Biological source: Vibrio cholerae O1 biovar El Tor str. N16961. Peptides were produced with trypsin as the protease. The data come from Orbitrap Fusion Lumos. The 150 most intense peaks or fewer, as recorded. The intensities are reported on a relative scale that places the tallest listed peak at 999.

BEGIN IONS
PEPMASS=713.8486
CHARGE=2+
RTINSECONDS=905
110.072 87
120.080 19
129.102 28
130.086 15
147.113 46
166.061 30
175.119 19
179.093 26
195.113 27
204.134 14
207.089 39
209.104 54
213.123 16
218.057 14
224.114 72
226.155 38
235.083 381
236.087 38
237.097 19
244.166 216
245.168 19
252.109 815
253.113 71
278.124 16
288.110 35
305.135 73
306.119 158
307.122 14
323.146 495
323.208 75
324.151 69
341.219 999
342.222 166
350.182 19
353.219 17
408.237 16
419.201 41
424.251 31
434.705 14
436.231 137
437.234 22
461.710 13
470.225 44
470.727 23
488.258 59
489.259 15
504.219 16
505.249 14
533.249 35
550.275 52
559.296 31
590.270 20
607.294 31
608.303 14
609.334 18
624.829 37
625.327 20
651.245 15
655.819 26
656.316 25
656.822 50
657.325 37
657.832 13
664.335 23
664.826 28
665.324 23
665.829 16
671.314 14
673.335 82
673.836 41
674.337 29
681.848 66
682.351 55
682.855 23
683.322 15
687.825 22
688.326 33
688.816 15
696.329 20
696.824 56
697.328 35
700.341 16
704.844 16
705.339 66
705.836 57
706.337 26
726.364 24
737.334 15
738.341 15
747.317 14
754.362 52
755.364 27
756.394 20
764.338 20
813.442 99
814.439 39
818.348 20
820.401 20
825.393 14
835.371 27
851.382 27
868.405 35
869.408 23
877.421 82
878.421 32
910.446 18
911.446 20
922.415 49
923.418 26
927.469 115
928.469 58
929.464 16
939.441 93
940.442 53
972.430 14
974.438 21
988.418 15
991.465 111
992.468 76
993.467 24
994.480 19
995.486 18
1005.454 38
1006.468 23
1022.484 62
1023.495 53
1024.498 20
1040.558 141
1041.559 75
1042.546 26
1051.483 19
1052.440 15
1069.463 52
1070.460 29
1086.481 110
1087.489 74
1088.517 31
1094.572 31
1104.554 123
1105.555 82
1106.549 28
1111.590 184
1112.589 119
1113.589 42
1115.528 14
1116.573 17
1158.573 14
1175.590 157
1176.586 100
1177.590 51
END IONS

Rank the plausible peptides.
NHALNGFNAM[+15.9949]PPK
Estimated confidence: 99%

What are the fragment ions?
110.07 [imm. H], 120.08 [imm. F], 129.10 [y1-H2O], 130.09 [y1-NH3], 147.11 [y1], 195.11 [internal PP], 209.10 [internal HA], 224.11 [a2], 226.16 [y2-H2O], 235.08 [b2-NH3], 236.09 [b2-NH3 M+1], 244.17 [y2], 245.17 [y2 M+1], 252.11 [b2], 253.11 [b2 M+1], 305.14 [b3-H2O], 306.12 [b3-NH3], 307.12 [b3-NH3 M+1], 323.15 [b3], 323.21 [y3-H2O], 324.15 [b3 M+1], 341.22 [y3], 342.22 [y3 M+1], 408.24 [a4], 419.20 [b4-NH3], 434.71 [b8++], 436.23 [b4], 437.23 [b4 M+1], 461.71 [b9-NH3++], 470.23 [b9++], 470.73 [b9++ M+1], 488.26 [y4], 489.26 [y4 M+1], 533.25 [b5-NH3], 550.28 [b5], 559.30 [y5], 590.27 [b6-NH3], 607.29 [b6], 608.30 [b6 M+1], 609.33 [y6-CH4SO], 624.83 [y12-CH4SO++], 625.33 [y12-CH4SO++ M+1], 656.82 [y12++], 657.33 [y12++ M+1], 657.83 [y12++ M+2], 673.34 [y6], 674.34 [y6 M+1], 681.85 [precursor-CH4SO++], 682.35 [precursor-CH4SO++ M+1], 682.86 [precursor-CH4SO++ M+2], 704.84 [precursor-H2O++], 705.34 [precursor-NH3++], 705.84 [precursor-NH3++ M+1], 706.34 [precursor-NH3++ M+2], 726.36 [a7], 737.33 [b7-NH3], 754.36 [b7], 755.36 [b7 M+1], 820.40 [y7], 851.38 [b8-NH3], 868.41 [b8], 869.41 [b8 M+1], 877.42 [y8], 878.42 [y8 M+1], 911.45 [a9], 922.42 [b9-NH3], 923.42 [b9-NH3 M+1], 927.47 [y9-CH4SO], 928.47 [y9-CH4SO M+1], 939.44 [b9], 940.44 [b9 M+1], 974.44 [y9-NH3], 991.47 [y9], 992.47 [y9 M+1], 993.47 [y9 M+2], 1022.48 [b10-CH4SO], 1023.50 [b10-CH4SO M+1], 1024.50 [b10-CH4SO M+2], 1040.56 [y10-CH4SO], 1041.56 [y10-CH4SO M+1], 1069.46 [b10-NH3], 1070.46 [b10-NH3 M+1], 1086.48 [b10], 1087.49 [b10 M+1], 1104.55 [y10], 1105.56 [y10 M+1], 1111.59 [y11-CH4SO], 1112.59 [y11-CH4SO M+1], 1113.59 [y11-CH4SO M+2], 1158.57 [y11-NH3], 1175.59 [y11], 1176.59 [y11 M+1], 1177.59 [y11 M+2]

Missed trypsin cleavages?
Count: 0.